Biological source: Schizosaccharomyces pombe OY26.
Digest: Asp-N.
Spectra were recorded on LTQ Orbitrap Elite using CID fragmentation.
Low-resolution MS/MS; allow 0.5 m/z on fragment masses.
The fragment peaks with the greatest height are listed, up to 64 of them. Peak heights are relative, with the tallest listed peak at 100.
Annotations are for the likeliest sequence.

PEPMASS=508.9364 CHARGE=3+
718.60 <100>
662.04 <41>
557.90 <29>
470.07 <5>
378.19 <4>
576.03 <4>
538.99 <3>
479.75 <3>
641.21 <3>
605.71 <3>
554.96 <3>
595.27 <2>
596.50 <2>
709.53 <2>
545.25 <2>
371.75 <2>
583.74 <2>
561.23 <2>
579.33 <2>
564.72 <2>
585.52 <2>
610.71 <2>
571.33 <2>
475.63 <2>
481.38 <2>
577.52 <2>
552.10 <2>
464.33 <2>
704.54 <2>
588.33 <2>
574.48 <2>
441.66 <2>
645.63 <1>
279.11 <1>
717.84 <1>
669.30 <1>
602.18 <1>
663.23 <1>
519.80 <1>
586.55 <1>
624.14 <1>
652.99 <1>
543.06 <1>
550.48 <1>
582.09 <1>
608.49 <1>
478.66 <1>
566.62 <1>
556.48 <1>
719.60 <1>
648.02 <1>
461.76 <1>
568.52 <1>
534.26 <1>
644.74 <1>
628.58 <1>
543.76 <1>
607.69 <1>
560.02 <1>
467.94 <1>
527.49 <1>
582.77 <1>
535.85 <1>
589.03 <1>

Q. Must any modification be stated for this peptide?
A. Negative.

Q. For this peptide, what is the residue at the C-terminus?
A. The residue is alanine (A).

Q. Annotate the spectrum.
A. 554.96 is y9^2, 641.21 is y11^2, 545.25 is b5, 662.04 is b11^2, 718.60 is b12^2, 709.53 is b12-H2O^2

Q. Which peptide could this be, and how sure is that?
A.
1) DEATKKLPYEFIA: 99%